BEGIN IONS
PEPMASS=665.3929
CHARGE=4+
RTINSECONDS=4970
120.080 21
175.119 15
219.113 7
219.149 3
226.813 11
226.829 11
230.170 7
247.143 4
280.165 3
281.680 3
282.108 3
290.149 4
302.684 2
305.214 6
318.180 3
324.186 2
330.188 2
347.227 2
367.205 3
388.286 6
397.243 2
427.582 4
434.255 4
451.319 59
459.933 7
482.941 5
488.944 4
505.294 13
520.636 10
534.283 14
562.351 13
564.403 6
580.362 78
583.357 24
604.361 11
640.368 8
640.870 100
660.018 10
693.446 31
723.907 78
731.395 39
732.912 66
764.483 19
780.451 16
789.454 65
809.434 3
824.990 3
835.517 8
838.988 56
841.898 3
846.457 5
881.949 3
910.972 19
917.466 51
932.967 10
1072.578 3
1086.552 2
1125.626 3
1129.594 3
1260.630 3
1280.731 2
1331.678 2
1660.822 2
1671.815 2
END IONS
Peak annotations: 451.32 (y1 +K(+304.21)); 580.36 (y2 +E); 693.45 (y3 +I); 347.23 (y3^2); 764.48 (y4 +A); 835.52 (y5 +A); 434.26 (b1 +(+304.21)-E); 505.29 (b2 +A); 604.36 (b3 +V); 583.36 (b5^2 +EK(+304.21)); 1280.73 (b6 +D); 640.87 (b6^2); 732.91 (b8^2 +PS); 789.45 (b9^2 +I); 838.99 (b10^2 +V); 562.35 (y2-H2O); 281.68 (y2-H2O^2); 723.91 (b8-H2O^2); 780.45 (b9-H2O^2); 219.11 (int FA); 219.15 (int VF-CO); 247.14 (int VF); 290.15 (int FAA); 318.18 (int VFA); 397.24 (int PSIV); 120.08 (imm F); 305.21 (tag ion)
Assignment: (+304.21)-EAVEK(+304.21)DPSIVFAAIEK(+304.21) 99%
PTMs: a TMTpro tag on the N-terminus, a TMTpro tag on K5 and a TMTpro tag on K16; Chemical formula: C103[13C]21H203N21[15N]6O35; Monoisotopic mass: 2657.5462 Da; Intensity explained: 71%; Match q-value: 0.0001; From protein: Disulfide interchange protein (Bd0789, Q6MPQ8); Organism: Bdellovibrio bacteriovorus; Neutral mass: 2657.542 Da; Residues the ladder does not order: E4-K5, P7-S8

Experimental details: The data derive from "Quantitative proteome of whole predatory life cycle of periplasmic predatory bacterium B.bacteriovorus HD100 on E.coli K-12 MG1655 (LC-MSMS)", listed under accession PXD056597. Biological source: Bdellovibrio bacteriovorus HD100. Recorded for this sample: strain: HD100 and K-12 MG1655; material: cell pellet; genotype: wild type; medium: Ca/HEPES buffer. Proteins were proteolysed with trypsin. The mass spectrometer was Orbitrap Fusion Lumos.